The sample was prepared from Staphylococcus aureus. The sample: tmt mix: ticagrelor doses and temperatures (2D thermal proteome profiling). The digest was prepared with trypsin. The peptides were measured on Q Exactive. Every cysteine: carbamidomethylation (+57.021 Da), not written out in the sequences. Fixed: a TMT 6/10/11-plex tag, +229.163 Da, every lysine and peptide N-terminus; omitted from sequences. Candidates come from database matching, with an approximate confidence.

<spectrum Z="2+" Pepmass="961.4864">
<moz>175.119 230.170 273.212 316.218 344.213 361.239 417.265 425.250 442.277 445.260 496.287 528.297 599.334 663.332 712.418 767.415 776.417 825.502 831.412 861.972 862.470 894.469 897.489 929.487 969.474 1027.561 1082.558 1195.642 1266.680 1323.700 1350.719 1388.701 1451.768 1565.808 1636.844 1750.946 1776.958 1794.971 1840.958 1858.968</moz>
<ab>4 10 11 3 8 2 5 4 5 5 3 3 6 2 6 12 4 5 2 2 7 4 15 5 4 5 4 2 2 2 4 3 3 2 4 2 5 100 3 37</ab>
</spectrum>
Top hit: NTM(+15.99)AIISDM(+15.99)NQPLGR
How sure: 90%
Chemical formula: C76[13C]4H137N22[15N]O27S2
Theoretical neutral mass: 1920.9600 Da
Precursor mass error: -0.9 ppm
Matched intensity: 33%
Cleavages seen: 7 of 14
Protein: Pyrimidine-nucleoside phosphorylase (pdp, Q99SC3)
Organism: Staphylococcus aureus
Precursor neutral mass: 1920.958 Da
Order not fixed by the main ion series: M3-A4, I6-D8, M9-Q11, P12-G14
Peaks accounted for:
| m/z | ion |
|---|---|
| 175.119 | y1 |
| 442.277 | y4 |
| 831.412 | y7 |
| 344.213 | b1 |
| 445.260 | b2 |
| 663.332 | b4 |
| 776.417 | b5 |
| 425.250 | y4-NH3 |
| 767.415 | y7-CH4SO |
| 969.474 | y9-CH4SO |
| 1082.558 | y10-CH4SO |
| 1195.642 | y11-CH4SO |
| 1266.680 | y12-CH4SO |
| 528.297 | b3-CH4SO |
| 599.334 | b4-CH4SO |
| 712.418 | b5-CH4SO |
| 825.502 | b6-CH4SO |
| 1027.561 | b8-CH4SO |
| 316.218 | a1 |
| 417.265 | a2 |
| 929.487 | p-CH4SO 2+ |
| 230.170 | whole tag |